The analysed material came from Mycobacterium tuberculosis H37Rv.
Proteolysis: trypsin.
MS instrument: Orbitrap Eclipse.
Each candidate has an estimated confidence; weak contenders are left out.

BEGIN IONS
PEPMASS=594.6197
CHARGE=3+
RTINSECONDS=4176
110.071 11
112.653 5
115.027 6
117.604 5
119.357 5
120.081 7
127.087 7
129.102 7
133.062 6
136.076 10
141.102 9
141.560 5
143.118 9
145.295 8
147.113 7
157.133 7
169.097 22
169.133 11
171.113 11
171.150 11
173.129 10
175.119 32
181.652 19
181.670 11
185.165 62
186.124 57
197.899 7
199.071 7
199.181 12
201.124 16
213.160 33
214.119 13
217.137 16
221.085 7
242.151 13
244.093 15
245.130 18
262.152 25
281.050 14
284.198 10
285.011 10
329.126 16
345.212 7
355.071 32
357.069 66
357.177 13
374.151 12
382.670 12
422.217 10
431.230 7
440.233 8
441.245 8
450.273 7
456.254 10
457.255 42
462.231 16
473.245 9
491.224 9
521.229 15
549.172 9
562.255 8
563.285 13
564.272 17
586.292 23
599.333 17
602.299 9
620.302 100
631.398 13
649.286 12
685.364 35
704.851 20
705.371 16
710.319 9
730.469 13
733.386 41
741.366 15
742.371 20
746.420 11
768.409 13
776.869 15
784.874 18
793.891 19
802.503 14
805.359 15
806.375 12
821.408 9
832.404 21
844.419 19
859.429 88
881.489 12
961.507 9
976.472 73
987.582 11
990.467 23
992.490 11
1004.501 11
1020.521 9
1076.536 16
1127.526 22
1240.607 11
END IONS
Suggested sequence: NVC[+57.0215]PALHMPLQSGSDR - 0.99
Mods: carbamidomethylation on C3; Elemental formula: C73H120N24O24S2; Theoretical neutral mass: 1780.8349 Da; Mass error: +1.3 ppm; Matched intensity: 21%; Taxon: Mycobacterium tuberculosis
Fragment annotation:
ion	m/z
imm(H)	110.071
y1	175.119
a2	186.124
b2	214.119
int(C[+57.0215]PA)	329.126
b3	374.151
y5	521.229
y10^2	564.272
y6	649.286
y13^2	704.851
y14^2	784.874
y8	859.429
y9	990.467
y10	1127.526
y11	1240.607